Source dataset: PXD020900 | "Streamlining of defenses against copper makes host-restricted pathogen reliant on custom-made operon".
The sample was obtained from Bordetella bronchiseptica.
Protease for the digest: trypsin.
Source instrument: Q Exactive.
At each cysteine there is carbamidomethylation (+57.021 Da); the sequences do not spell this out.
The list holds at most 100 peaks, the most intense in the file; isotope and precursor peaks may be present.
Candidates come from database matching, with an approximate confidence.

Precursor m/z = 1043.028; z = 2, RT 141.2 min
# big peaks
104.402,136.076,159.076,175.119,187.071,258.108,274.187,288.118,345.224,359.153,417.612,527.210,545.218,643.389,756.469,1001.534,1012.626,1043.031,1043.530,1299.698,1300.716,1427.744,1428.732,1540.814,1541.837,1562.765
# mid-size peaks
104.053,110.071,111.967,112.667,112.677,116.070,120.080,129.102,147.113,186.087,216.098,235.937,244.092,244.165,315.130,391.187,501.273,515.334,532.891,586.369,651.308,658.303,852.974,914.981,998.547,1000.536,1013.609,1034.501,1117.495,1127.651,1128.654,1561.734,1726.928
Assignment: DAATGEIQGDDKQIGAAVGIR (0.99)
Mods: none; Molecular formula: C86H145N27O33; Intensity explained: 52%; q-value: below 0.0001; Measured neutral mass: 2084.041 Da; Order not shown by the fragments: D1-A2, G5-E6, G9-D10, K12-Q13, A17-V18, G19-I20
Peaks accounted for: 1043.530 [parent^2 isotope], 643.389 [y7], 1299.698 [y13], 1043.031 [parent^2], 175.119 [y1], 1427.744 [y14], 187.071 [b2], 545.218 [b6], 258.108 [b3], 288.118 [int TGE], 756.469 [y8], 159.076 [a2], 1012.626 [y10], 359.153 [b4], 527.210 [b6-H2O], 345.224 [y3], 1127.651 [y11], 1128.654 [y11 isotope], 658.303 [b7], 186.087 [int QG], 515.334 [y5], 586.369 [y6]